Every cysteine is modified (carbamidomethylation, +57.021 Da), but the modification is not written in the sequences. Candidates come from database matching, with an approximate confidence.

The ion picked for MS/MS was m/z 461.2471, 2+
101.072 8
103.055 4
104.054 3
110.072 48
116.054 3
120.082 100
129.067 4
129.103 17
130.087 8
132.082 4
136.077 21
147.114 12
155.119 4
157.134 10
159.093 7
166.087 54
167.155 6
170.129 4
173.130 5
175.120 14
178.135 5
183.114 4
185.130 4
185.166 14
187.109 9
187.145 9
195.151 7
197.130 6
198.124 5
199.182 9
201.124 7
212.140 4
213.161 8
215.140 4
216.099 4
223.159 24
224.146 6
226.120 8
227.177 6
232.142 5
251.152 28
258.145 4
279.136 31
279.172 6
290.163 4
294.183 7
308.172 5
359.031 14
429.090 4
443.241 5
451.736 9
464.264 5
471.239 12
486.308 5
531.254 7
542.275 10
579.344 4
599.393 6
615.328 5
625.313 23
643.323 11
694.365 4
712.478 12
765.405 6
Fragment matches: 110.07 -> immonium H | 120.08 -> immonium F | 136.08 -> immonium Y | 166.09 -> y1 | 187.15 -> TL-CO internal | 197.13 -> TL-H2O internal | 215.14 -> TL internal | 223.16 -> a2 | 251.15 -> b2 | 279.17 -> y2 | 290.16 -> b3-H2O | 308.17 -> b3 | 443.24 -> a4 | 471.24 -> b4 | 542.28 -> b5 | 615.33 -> a6 | 625.31 -> b6-H2O | 643.32 -> b6
Peptide candidates:
1. HIGYATLF (near certain)
PTMs: none; Molecular formula: C45H64N10O11; Calculated mass: 920.4756 Da; Precursor error: +4.4 ppm; Share of listed intensity explained: 53%; Bonds covered: 6 of 7; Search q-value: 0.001; Protein: Hgt2p (HGT2, Q59VZ0); Taxon: Candida albicans; Precursor neutral mass: 920.480 Da; Order not shown by the fragments: H1-I2

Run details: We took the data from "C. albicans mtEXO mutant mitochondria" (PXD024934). Derived from Candida albicans. enzyme=trypsin. Instrument: LTQ Orbitrap Elite, HCD.